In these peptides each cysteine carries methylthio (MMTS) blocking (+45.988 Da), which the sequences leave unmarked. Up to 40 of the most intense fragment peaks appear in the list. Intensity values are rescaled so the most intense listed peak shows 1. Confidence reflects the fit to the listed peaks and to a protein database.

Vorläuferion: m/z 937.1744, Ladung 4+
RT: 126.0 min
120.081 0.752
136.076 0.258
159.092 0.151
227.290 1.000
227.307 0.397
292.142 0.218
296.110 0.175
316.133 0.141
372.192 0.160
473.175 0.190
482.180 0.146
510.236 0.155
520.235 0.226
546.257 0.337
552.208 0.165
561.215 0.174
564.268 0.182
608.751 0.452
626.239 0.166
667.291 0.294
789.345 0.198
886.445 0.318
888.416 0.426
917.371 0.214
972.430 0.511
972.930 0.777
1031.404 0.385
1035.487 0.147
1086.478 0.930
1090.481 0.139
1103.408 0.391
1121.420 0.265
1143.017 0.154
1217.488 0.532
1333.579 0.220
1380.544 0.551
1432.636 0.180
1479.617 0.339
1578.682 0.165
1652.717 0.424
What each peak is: 296.110 is y2 +CK | 1652.717 is y15 | 972.430 is y18^2 +PGH | 1086.478 is y20^2 +PM | 1143.017 is y21^2 +I | 372.192 is b3 +(-17.03)-QIF | 292.142 is PGH internal | 316.133 is PAM(+15.99) internal | 520.235 is PMPGH internal | 120.081 is imm F | 972.930 is y18^2 13C
Match: (-17.03)-QIFPAM(+15.99)ETSGVVMAIPMPGHPISSQEEDSVLGDCK (0.30); or (-17.03)-QIFPAMETSGVVM(+15.99)AIPMPGHPISSQEEDSVLGDCK (0.30); or another sequence or form (0.40)

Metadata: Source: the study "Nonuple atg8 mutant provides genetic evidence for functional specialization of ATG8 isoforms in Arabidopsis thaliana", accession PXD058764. The sample was prepared from Arabidopsis thaliana. Experimental condition: strain: Col-0; material: seedlings, 7-day-old; extract: streptavidin pull-down of biotinylated proteins, on-bead trypsin digest. The proteins underwent trypsin digestion. Spectra were acquired by HCD fragmentation; the instrument was Orbitrap Exploris 480.